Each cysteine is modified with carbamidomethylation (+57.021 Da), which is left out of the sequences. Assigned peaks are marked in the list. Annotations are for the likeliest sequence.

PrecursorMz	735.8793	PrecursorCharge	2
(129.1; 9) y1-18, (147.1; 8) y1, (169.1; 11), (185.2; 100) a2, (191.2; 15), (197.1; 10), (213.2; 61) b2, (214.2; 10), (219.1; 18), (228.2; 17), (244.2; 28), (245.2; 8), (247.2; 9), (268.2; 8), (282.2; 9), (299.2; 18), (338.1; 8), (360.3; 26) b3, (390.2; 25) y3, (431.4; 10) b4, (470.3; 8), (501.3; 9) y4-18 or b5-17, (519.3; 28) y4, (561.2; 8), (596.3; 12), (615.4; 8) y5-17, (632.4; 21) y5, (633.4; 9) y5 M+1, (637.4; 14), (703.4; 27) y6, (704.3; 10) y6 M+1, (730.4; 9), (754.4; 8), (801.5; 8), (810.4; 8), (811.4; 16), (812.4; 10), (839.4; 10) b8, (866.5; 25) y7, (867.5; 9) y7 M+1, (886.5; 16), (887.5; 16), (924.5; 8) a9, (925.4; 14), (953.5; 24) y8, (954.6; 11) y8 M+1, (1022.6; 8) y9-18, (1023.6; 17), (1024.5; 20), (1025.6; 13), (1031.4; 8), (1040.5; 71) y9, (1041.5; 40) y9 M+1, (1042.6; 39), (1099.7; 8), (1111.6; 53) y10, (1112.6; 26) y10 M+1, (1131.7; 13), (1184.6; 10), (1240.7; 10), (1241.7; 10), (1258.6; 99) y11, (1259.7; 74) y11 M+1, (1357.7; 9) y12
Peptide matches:
  IVFASSYALENEK [99%]
Modifications: none
Calculated mass: 1469.7402 Da
Mass error: +2.6 ppm
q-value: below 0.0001
Precursor neutral mass: 1469.744 Da
Residues the ladder does not order: N11-E12

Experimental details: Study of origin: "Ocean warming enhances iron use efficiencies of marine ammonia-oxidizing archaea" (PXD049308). Sample species: Nitrosopumilus maritimus SCM1. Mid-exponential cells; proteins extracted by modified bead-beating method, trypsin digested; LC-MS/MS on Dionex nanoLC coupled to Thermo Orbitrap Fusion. Sample conditions: strain: SCM1; material: whole cells; medium: trace metal clean medium with 1 mM ammonia. Enzyme used for proteolysis: trypsin. The mass spectrometer was Orbitrap Fusion. Fragment m/z values are accurate only to about 0.5.